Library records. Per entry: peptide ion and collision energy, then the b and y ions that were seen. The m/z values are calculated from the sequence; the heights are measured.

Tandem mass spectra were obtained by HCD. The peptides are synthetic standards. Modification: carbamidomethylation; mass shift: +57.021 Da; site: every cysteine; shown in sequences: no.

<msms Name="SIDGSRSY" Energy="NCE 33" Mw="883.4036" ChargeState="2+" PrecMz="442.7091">
<peakList>
<ion mz="182.081" intensity="4" ion="y1"/>
<ion mz="201.123" intensity="19" ion="b2"/>
<ion mz="269.113" intensity="2" ion="y2"/>
<ion mz="425.214" intensity="4" ion="y3"/>
<ion mz="512.246" intensity="7" ion="y4"/>
<ion mz="569.268" intensity="100" ion="y5"/>
<ion mz="684.295" intensity="87" ion="y6"/>
</peakList>
</msms>

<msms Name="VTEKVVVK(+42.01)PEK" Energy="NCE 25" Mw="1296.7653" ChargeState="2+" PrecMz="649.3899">
<peakList>
<ion mz="147.113" intensity="34" ion="y1"/>
<ion mz="201.123" intensity="14" ion="b2"/>
<ion mz="276.155" intensity="3" ion="y2"/>
<ion mz="330.166" intensity="4" ion="b3"/>
<ion mz="373.208" intensity="96" ion="y3"/>
<ion mz="458.261" intensity="29" ion="b4"/>
<ion mz="484.811" intensity="29" ion="y8^2"/>
<ion mz="543.314" intensity="39" ion="y4"/>
<ion mz="549.332" intensity="69" ion="y9^2"/>
<ion mz="557.329" intensity="61" ion="b5"/>
<ion mz="599.856" intensity="71" ion="y10^2"/>
<ion mz="642.382" intensity="47" ion="y5"/>
<ion mz="656.398" intensity="36" ion="b6"/>
<ion mz="741.451" intensity="100" ion="y6"/>
<ion mz="755.466" intensity="31" ion="b7"/>
<ion mz="840.519" intensity="100" ion="y7"/>
<ion mz="925.572" intensity="66" ion="b8"/>
<ion mz="968.614" intensity="24" ion="y8"/>
<ion mz="1097.656" intensity="18" ion="y9"/>
<ion mz="1151.667" intensity="24" ion="b10"/>
</peakList>
</msms>

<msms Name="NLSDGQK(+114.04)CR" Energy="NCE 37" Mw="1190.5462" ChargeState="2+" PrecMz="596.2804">
<peakList>
<ion mz="175.119" intensity="15" ion="y1"/>
<ion mz="228.134" intensity="21" ion="b2"/>
<ion mz="315.166" intensity="7" ion="b3"/>
<ion mz="335.150" intensity="14" ion="y2"/>
<ion mz="539.259" intensity="7" ion="y8^2"/>
<ion mz="577.287" intensity="13" ion="y3"/>
<ion mz="705.346" intensity="5" ion="y4"/>
<ion mz="762.368" intensity="52" ion="y5"/>
<ion mz="877.394" intensity="42" ion="y6"/>
<ion mz="964.427" intensity="100" ion="y7"/>
</peakList>
</msms>

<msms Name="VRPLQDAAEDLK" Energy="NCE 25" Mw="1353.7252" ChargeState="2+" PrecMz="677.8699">
<peakList>
<ion mz="147.113" intensity="33" ion="y1"/>
<ion mz="256.177" intensity="17" ion="b2"/>
<ion mz="260.197" intensity="83" ion="y2"/>
<ion mz="646.341" intensity="17" ion="y6"/>
<ion mz="709.399" intensity="33" ion="b6"/>
<ion mz="1095.543" intensity="100" ion="b10"/>
<ion mz="1099.563" intensity="17" ion="y10"/>
<ion mz="1208.627" intensity="33" ion="b11"/>
</peakList>
</msms>

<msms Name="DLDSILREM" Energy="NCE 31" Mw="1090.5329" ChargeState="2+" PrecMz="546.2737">
<peakList>
<ion mz="150.058" intensity="5" ion="y1"/>
<ion mz="229.118" intensity="41" ion="b2"/>
<ion mz="279.101" intensity="2" ion="y2"/>
<ion mz="344.145" intensity="17" ion="b3"/>
<ion mz="431.177" intensity="10" ion="b4"/>
<ion mz="435.202" intensity="20" ion="y3"/>
<ion mz="544.261" intensity="1" ion="b5"/>
<ion mz="548.286" intensity="62" ion="y4"/>
<ion mz="661.370" intensity="22" ion="y5"/>
<ion mz="748.402" intensity="50" ion="y6"/>
<ion mz="813.446" intensity="5" ion="b7"/>
<ion mz="863.429" intensity="100" ion="y7"/>
<ion mz="942.489" intensity="5" ion="b8"/>
</peakList>
</msms>

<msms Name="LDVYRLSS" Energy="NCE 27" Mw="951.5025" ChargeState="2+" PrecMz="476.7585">
<peakList>
<ion mz="106.050" intensity="5" ion="y1"/>
<ion mz="193.082" intensity="6" ion="y2"/>
<ion mz="229.118" intensity="46" ion="b2"/>
<ion mz="328.187" intensity="7" ion="b3"/>
<ion mz="362.703" intensity="6" ion="y6^2"/>
<ion mz="424.237" intensity="3" ion="b7^2"/>
<ion mz="462.267" intensity="14" ion="y4"/>
<ion mz="625.330" intensity="66" ion="y5"/>
<ion mz="647.351" intensity="7" ion="b5"/>
<ion mz="724.399" intensity="100" ion="y6"/>
<ion mz="760.435" intensity="7" ion="b6"/>
<ion mz="839.426" intensity="88" ion="y7"/>
<ion mz="847.467" intensity="7" ion="b7"/>
</peakList>
</msms>

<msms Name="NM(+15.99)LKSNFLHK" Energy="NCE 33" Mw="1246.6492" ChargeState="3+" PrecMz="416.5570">
<peakList>
<ion mz="147.113" intensity="84" ion="y1"/>
<ion mz="262.086" intensity="38" ion="b2"/>
<ion mz="272.666" intensity="19" ion="y4^2"/>
<ion mz="284.172" intensity="100" ion="y2"/>
<ion mz="329.687" intensity="3" ion="y5^2"/>
<ion mz="373.203" intensity="24" ion="y6^2"/>
<ion mz="375.170" intensity="5" ion="b3"/>
<ion mz="397.256" intensity="64" ion="y3"/>
<ion mz="437.251" intensity="37" ion="y7^2"/>
<ion mz="493.793" intensity="20" ion="y8^2"/>
<ion mz="503.265" intensity="13" ion="b4"/>
<ion mz="544.324" intensity="47" ion="y4"/>
<ion mz="567.310" intensity="14" ion="y9^2"/>
<ion mz="658.367" intensity="15" ion="y5"/>
<ion mz="745.399" intensity="61" ion="y6"/>
<ion mz="873.494" intensity="11" ion="y7"/>
</peakList>
</msms>

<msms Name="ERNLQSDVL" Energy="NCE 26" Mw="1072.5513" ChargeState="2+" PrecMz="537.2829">
<peakList>
<ion mz="132.102" intensity="22" ion="y1"/>
<ion mz="231.170" intensity="12" ion="y2"/>
<ion mz="286.151" intensity="2" ion="b2"/>
<ion mz="321.172" intensity="8" ion="b5^2"/>
<ion mz="364.688" intensity="2" ion="b6^2"/>
<ion mz="400.194" intensity="1" ion="b3"/>
<ion mz="422.201" intensity="32" ion="b7^2"/>
<ion mz="433.229" intensity="1" ion="y4"/>
<ion mz="471.736" intensity="5" ion="b8^2"/>
<ion mz="513.278" intensity="7" ion="b4"/>
<ion mz="641.337" intensity="24" ion="b5"/>
<ion mz="728.369" intensity="7" ion="b6"/>
<ion mz="843.396" intensity="100" ion="b7"/>
<ion mz="942.464" intensity="39" ion="b8"/>
</peakList>
</msms>

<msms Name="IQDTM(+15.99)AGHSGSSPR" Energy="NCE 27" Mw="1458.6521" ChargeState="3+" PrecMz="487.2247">
<peakList>
<ion mz="242.150" intensity="15" ion="b2"/>
<ion mz="272.172" intensity="1" ion="y2"/>
<ion mz="357.177" intensity="2" ion="b3"/>
<ion mz="364.178" intensity="2" ion="y7^2"/>
<ion mz="392.688" intensity="2" ion="y8^2"/>
<ion mz="428.207" intensity="3" ion="y9^2"/>
<ion mz="501.725" intensity="7" ion="y10^2"/>
<ion mz="503.257" intensity="5" ion="y5"/>
<ion mz="552.249" intensity="14" ion="y11^2"/>
<ion mz="590.289" intensity="9" ion="y6"/>
<ion mz="609.762" intensity="100" ion="y12^2"/>
<ion mz="673.791" intensity="33" ion="y13^2"/>
<ion mz="727.348" intensity="3" ion="y7"/>
<ion mz="784.370" intensity="5" ion="y8"/>
<ion mz="855.407" intensity="3" ion="y9"/>
</peakList>
</msms>

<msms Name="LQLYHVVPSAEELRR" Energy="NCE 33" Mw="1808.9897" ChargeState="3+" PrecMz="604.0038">
<peakList>
<ion mz="175.119" intensity="25" ion="y1"/>
<ion mz="222.656" intensity="7" ion="y3^2"/>
<ion mz="242.150" intensity="100" ion="b2"/>
<ion mz="287.177" intensity="6" ion="y4^2"/>
<ion mz="351.698" intensity="1" ion="y5^2"/>
<ion mz="355.234" intensity="29" ion="b3"/>
<ion mz="387.217" intensity="2" ion="y6^2"/>
<ion mz="444.304" intensity="4" ion="y3"/>
<ion mz="479.259" intensity="34" ion="y8^2"/>
<ion mz="518.297" intensity="3" ion="b4"/>
<ion mz="528.793" intensity="39" ion="y9^2"/>
<ion mz="573.347" intensity="5" ion="y4"/>
<ion mz="578.328" intensity="62" ion="y10^2"/>
<ion mz="646.857" intensity="92" ion="y11^2"/>
<ion mz="655.356" intensity="7" ion="b5"/>
<ion mz="728.389" intensity="71" ion="y12^2"/>
<ion mz="754.425" intensity="5" ion="b6"/>
<ion mz="773.426" intensity="1" ion="y6"/>
<ion mz="784.931" intensity="81" ion="y13^2"/>
<ion mz="818.446" intensity="3" ion="b14^2"/>
<ion mz="848.960" intensity="5" ion="y14^2"/>
<ion mz="853.493" intensity="6" ion="b7"/>
<ion mz="860.458" intensity="2" ion="y7"/>
<ion mz="957.511" intensity="19" ion="y8"/>
<ion mz="1056.580" intensity="6" ion="y9"/>
<ion mz="1155.648" intensity="2" ion="y10"/>
</peakList>
</msms>